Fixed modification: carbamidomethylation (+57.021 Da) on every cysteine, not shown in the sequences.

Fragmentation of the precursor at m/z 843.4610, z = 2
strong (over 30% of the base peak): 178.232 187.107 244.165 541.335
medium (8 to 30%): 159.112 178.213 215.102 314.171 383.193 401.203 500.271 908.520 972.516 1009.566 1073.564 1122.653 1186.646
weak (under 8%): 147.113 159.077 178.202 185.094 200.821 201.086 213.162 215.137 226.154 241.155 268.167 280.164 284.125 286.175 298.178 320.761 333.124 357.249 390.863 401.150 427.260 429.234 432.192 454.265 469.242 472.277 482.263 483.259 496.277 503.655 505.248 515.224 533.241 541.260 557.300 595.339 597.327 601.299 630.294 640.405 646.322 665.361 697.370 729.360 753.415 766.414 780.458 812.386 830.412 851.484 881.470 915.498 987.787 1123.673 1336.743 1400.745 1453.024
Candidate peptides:
1. SVVDVLTGAGM[Oxidation]VPSLPK, 0.99
Modifications: oxidation on M11
Monoisotopic mass: 1684.9070 Da
Intensity explained: 65%
Precursor neutral mass: 1684.907 Da
Residues the ladder does not order: S1-V2, A9-M11, P13-S14
Fragment annotation:
- y1, 147.113
- y2, 244.165
- y3, 357.249
- y5, 541.335
- y6, 640.405
- y9, 915.498
- y10, 972.516
- y11, 1073.564
- y12, 1186.646
- y14, 1400.745
- b2, 187.107
- b3, 286.175
- b4, 401.203
- b5, 500.271
- y2-H2O, 226.154
- y8-CH4SO, 780.458
- y10-CH4SO, 908.520
- y11-CH4SO, 1009.566
- y12-CH4SO, 1122.653
- y14-CH4SO, 1336.743
- b3-H2O, 268.167
- b4-H2O, 383.193
- b5-H2O, 482.263
- b6-H2O, 595.339
- b8-H2O, 753.415
- b10-H2O, 881.470
- a2, 159.112
- a5, 472.277
- int. TG, 159.077
- int. PS, 185.094
- int. VD, 215.102
- int. LT, 215.137
- int. PSL-H2O, 280.164
- int. PSL, 298.178
- int. VVD, 314.171
- int. GAGM[Oxidation], 333.124
- int. DVLT, 429.234

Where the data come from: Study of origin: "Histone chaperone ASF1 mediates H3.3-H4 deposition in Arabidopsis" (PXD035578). The origin of the sample is Arabidopsis thaliana. Recorded for this sample: strain: Col-0; method: IP-MS, 140 min gradient, Orbitrap. The digestion used trypsin. Spectra were acquired by HCD fragmentation.